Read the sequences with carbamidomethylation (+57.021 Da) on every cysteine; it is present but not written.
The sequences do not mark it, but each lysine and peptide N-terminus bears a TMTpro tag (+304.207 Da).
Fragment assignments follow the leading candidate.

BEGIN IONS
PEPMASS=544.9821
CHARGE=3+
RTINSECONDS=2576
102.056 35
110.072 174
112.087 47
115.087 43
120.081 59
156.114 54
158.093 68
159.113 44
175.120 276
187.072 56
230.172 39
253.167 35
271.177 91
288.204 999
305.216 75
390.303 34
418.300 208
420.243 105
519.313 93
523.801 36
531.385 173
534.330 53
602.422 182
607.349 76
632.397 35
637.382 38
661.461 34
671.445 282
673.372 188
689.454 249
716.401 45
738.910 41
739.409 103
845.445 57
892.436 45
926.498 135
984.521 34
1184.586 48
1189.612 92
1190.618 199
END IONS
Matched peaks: {"E immonium": 102.056, "R-17 immonium": 112.087, "y1-17": 158.093, "y1": 175.120, "AD internal": 187.072, "y2-17": 271.177, "y2": 288.204, "whole tag": 305.216, "b1": 420.243, "b2": 519.313, "b6(2+)": 523.801, "y10(2+)": 607.349, "b3": 632.397, "b9(2+)": 673.372, "y6": 716.401, "y7": 845.445, "y8-17": 984.521}
Likeliest peptide: DVLREELADLR
P(correct): 99%
Alternatives: none close
Modified residues: only the fixed ones | Error: +4.7 ppm | Explained intensity: 49% | Bond coverage: 8 of 10 | Measured neutral mass: 1631.924 Da

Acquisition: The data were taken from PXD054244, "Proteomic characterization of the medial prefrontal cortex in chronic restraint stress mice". Species sampled: Mus musculus. Conditions of this sample: material: medial prefrontal cortex. Digestion of the proteins employed trypsin. Instrument for these spectra: Orbitrap Fusion Lumos.